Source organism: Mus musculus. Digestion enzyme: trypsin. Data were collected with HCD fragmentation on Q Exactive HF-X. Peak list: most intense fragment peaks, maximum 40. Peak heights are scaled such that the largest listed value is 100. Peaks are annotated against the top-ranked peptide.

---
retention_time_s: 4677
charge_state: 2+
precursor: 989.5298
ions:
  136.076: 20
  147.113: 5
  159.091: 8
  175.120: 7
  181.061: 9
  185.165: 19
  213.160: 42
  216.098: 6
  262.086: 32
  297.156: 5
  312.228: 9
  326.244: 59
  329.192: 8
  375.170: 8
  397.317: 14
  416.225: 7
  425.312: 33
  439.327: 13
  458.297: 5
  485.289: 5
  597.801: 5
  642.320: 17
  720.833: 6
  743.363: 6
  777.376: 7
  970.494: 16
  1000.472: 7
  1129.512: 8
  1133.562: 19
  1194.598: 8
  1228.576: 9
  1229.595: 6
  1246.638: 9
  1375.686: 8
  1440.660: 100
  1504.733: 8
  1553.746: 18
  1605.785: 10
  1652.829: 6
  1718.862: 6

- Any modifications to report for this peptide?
  No, nothing to report.

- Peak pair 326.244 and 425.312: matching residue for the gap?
  Taking the difference yields 99.068, in agreement with valine (V), residue mass 99.068.

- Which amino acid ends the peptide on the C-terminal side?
  Residue: arginine (R).

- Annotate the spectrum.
  y1+ +R: 175.12
y3+ +PG: 329.19
y4+ +S: 416.23
y6+ +PE: 642.32
y7+ +T: 743.36
y9+ +EQ: 1000.47
y10+ +E: 1129.51
y11+ +V: 1228.58
y13+ +PD: 1440.66
y13++: 720.83
y14+ +L: 1553.75
y14++: 777.38
b2+ +LV: 213.16
b3+ +L: 326.24
b4+ +V: 425.31
a2+: 185.17
a4+: 397.32
VLV internal: 312.23

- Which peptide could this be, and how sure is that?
  1) LVLVLPDVEEQTPESPGR | 99%
Probable co-eluting peptide: NM(ox)LTEELYGNTFQLYK, charge 2, m/z 990.47; its peaks: y1+ 147.11, b2+ 262.09, b3+ 375.17, y8+ 970.49, y9+ 1133.56, y11+ 1375.69, y12+ 1504.73, y13+ 1605.79, y14+ 1718.86